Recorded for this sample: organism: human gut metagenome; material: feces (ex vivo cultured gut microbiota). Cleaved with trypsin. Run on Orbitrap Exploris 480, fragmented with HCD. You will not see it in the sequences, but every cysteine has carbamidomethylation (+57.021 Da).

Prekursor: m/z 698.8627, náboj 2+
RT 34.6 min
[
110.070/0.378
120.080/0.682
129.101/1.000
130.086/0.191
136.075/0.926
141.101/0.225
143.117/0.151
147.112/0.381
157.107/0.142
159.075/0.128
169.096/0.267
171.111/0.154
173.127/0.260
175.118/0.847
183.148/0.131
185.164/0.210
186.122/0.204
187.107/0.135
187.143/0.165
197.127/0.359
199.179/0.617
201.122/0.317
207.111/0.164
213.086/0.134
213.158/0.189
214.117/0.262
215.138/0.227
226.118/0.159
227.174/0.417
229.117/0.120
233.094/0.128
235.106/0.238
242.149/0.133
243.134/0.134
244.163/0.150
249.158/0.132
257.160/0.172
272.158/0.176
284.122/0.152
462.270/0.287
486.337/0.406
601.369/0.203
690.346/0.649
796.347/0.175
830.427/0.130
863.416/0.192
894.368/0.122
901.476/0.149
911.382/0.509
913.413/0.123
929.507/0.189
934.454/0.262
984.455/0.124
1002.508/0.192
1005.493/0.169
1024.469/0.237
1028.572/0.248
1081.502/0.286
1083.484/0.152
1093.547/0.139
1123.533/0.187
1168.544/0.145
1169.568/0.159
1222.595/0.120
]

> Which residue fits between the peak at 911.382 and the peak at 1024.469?
Measured gap 113.087 versus residue mass 113.084: a match to leucine or isoleucine (L/I).

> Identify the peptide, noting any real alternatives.
RFFETDDLVVR (0.99)

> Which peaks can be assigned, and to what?
imm F (120.08); y1-H2O (157.11); y1 (175.12); y2-NH3 (257.16); y4 (486.34); y5 (601.37); prec-NH3 2+ (690.35); b7-NH3 (894.37); b7 (911.38); b8 (1024.47); y9 (1093.55); b9 (1123.53); b10 (1222.60)
Probably mixed in: ILYAASEANPFAK (2+), giving y1 (147.11); b2 (227.17); y4 (462.27); y8 (863.42); y9 (934.45); y10 (1005.49)